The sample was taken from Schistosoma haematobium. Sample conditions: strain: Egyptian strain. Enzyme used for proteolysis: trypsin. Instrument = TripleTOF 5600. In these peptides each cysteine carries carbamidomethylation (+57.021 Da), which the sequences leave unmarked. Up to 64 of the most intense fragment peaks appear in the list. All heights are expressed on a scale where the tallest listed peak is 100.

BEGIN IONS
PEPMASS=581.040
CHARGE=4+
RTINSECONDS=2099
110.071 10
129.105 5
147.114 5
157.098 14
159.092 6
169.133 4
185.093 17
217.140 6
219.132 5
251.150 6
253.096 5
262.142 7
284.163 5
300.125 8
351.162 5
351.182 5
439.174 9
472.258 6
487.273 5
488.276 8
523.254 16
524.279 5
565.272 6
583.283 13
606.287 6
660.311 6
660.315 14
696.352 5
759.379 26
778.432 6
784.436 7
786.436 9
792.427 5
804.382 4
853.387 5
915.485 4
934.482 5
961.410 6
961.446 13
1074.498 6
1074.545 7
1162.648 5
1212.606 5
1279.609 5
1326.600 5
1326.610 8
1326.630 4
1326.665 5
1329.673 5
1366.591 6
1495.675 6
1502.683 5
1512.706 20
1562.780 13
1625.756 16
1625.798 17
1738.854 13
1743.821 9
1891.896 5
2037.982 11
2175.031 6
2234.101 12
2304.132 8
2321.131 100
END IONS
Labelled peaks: y1 +K (147.114) | y2 +D (262.142) | y4 +NF (523.254) | y5 +H (660.311) | y6 +V (759.379) | y8 +SD (961.446) | y10++ +HL (606.287) | y11 +D (1326.610) | y12 +W (1512.706) | y13 +L (1625.756) | y14 +L (1738.854) | y17 +GNQ (2037.982) | y19 +PV (2234.101) | b2 +SP (185.093) | b3 +V (284.163) | b6 +GNQ (583.283) | b14 (1562.780) | b19 (2175.031) | y12-NH3 (1495.675) | y13-H2O++ (804.382) | b6-H2O (565.272) | b8-NH3 (792.427) | a2 (157.098) | prec (2321.131) | int HL (251.150) | int WDH (439.174) | immonium H (110.071) | immonium W (159.092)
Putative peptide: SPVGNQLLWDHLSDVHNFDK - 0.99
Modified residues: none; Formula: C104H153N29O32; Theoretical neutral mass: 2320.1236 Da; Matched intensity: 63%; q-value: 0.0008; Precursor neutral mass: 2320.131 Da; Residues whose order the peaks leave open: G4-Q6, H11-L12, S13-D14, N17-F18